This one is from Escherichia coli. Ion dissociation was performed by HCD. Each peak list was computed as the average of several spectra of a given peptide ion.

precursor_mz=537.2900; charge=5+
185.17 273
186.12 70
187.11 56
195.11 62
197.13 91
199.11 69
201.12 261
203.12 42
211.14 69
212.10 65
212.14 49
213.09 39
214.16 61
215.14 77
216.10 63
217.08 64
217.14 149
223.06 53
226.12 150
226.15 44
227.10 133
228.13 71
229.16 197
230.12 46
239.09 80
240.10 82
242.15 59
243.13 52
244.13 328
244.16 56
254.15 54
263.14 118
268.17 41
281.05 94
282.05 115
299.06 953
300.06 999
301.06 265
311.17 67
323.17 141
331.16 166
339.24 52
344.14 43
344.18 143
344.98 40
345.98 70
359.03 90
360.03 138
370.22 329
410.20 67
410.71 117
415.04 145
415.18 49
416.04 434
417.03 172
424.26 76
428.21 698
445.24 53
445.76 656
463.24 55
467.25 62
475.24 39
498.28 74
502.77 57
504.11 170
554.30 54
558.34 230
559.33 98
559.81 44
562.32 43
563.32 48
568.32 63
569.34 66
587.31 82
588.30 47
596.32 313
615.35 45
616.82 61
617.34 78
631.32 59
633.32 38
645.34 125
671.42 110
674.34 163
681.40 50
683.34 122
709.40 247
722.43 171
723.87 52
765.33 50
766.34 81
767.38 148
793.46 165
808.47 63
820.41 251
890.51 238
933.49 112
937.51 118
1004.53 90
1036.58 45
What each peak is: 554.30 -> y4, 683.34 -> y5 +E, 820.41 -> y6 +H, 410.71 -> y6^2, 933.49 -> y7 +I, 467.25 -> y7^2, 1004.53 -> y8 +A, 502.77 -> y8^2, 616.82 -> y10^2 +DL, 674.34 -> y11^2 +D, 723.87 -> y12^2 +V, 767.38 -> y13^2 +S, 370.22 -> b3 +RVN, 596.32 -> b5 +PE, 709.40 -> b6 +L, 808.47 -> b7 +V, 937.51 -> b8 +E, 1036.58 -> b9 +V, 568.32 -> a5, 681.40 -> a6
Sequence: RVNPELVEVLSVDDLAIHEEHLR, 0.99
PTMs: none
Elemental formula: C117H192N34O38
Explained intensity: 19%